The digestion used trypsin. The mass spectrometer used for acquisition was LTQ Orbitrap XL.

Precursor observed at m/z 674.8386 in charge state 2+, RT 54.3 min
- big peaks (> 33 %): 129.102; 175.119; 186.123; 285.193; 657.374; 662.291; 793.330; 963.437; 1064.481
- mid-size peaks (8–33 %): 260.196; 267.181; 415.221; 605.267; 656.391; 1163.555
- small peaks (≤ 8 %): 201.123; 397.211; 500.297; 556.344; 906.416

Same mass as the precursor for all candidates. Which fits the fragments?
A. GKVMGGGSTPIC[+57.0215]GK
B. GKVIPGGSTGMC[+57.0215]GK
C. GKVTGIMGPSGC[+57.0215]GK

C

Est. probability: 99%
Fragment annotation:
186.123 → b2
129.102 → y1-H2O
793.330 → y8
1064.481 → y11
662.291 → y7
963.437 → y10
285.193 → b3
1163.555 → y12
267.181 → b3-H2O
605.267 → y6
201.123 → VT internal
906.416 → y9
556.344 → b6